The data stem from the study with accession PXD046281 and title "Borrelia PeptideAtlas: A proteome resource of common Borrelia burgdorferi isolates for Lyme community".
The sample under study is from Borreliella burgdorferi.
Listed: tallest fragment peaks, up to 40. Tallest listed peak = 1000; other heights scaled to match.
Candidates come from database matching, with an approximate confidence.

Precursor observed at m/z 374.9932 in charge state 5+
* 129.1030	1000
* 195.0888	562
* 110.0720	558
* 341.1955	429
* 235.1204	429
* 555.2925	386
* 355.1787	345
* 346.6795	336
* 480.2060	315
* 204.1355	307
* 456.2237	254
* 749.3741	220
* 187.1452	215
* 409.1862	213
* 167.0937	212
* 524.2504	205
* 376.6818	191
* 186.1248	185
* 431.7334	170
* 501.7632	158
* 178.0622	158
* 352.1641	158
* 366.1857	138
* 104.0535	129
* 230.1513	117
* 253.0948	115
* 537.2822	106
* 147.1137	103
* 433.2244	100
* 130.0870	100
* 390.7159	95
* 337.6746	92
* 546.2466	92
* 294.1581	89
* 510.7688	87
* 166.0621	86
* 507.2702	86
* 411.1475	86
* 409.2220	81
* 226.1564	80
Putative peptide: [Acetyl]-TKPHMNVGTIGHVDHGK selected as M+1
Chance of being right: 80%
Runners-up: [Acetyl]-TKPHMN[Deamidated]VGTIGHVDHGK [20%]
Precursor neutral mass: 1869.930 Da (M+1 peak)
Interpreted peaks (best match):
104.0535  imm(M)
110.0720  imm(H)
129.1030  y1-H2O
130.0870  y1-NH3
147.1137  y1
167.0937  GH-CO internal
186.1248  y2-H2O
195.0888  GH internal
204.1355  y2
226.1564  KP internal
235.1204  PH internal
253.0948  DH internal
294.1581  GHV internal
337.6746  y6-H2O(2+)
341.1955  y3
346.6795  y6(2+)
352.1641  HVD internal
366.1857  y7-H2O(2+)
409.1862  GHVD internal
409.2220  TIGH internal
431.7334  y8(2+)
456.2237  y4
480.2060  PHMN internal
501.7632  y10-H2O(2+)
510.7688  y10(2+)
537.2822  y5-H2O
555.2925  y5
749.3741  y7